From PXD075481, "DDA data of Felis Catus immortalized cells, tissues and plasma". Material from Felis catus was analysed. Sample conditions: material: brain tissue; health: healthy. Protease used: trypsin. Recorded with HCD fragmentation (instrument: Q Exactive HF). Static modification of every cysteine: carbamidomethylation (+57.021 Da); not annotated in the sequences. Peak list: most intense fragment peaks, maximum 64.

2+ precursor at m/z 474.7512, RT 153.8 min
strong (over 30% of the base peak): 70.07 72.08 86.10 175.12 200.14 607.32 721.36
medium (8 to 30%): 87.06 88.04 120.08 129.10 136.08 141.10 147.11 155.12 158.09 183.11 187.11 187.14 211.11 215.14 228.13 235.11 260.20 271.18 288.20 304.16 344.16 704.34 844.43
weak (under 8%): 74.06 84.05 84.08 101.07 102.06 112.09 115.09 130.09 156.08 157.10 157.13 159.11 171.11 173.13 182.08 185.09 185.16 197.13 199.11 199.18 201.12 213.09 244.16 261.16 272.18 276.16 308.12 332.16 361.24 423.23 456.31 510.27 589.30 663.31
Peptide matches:
#1 NINPSFTR [99%]
PTMs: none | Theoretical neutral mass: 947.4825 Da | Matched intensity: 57% | Bond coverage: 6 of 7 | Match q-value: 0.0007 | Neutral mass: 947.488 Da | Order taken from the database: N1-I2
Assigned peaks: immonium P = 70.07; immonium T = 74.06; immonium L/I = 86.10; a1 = 87.06; immonium R-NH3 = 112.09; immonium F = 120.08; internal PS-CO = 157.10; y1-NH3 = 158.09; y1 = 175.12; internal PS = 185.09; a2 = 200.14; b2-NH3 = 211.11; b2 = 228.13; internal SF = 235.11; y2 = 276.16; y5 2+ = 304.16; internal PSF = 332.16; y3 = 423.23; y4 = 510.27; y5 = 607.32; y6-NH3 = 704.34; y6 = 721.36